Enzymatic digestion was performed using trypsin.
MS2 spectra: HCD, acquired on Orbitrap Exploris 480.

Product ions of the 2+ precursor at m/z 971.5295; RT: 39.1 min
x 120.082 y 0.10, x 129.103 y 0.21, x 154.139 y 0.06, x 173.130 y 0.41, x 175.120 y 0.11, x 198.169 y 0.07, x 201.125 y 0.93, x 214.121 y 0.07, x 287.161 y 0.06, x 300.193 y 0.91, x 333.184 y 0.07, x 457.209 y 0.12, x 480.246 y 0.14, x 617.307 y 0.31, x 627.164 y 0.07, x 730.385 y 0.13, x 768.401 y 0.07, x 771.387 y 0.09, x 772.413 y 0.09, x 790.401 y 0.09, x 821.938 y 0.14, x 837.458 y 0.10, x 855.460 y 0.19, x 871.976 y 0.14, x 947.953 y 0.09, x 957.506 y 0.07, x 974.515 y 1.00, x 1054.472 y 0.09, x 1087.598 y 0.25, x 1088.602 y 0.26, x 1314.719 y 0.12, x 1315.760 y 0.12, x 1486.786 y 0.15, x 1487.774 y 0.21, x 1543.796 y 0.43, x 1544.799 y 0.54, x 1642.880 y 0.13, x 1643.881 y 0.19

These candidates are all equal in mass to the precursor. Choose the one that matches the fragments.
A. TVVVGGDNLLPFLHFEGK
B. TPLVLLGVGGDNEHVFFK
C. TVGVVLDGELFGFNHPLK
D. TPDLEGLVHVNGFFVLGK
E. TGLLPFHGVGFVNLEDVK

A, TVVVGGDNLLPFLHFEGK.

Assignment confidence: 99%
Ion assignments:
120.08  immonium F
129.10  y1-H2O
173.13  a2
201.13  b2
214.12  internal VGG
300.19  b3
480.25  y4
617.31  y5
730.39  y6
771.39  internal PFLHFE
821.94  y15²⁺
837.46  b9-H2O
855.46  b9
974.52  y8
1087.60  y9
1088.60  y9 iso1
1314.72  y11
1486.79  y13
1543.80  y14
1544.80  y14 iso1
1642.88  y15
1643.88  y15 iso1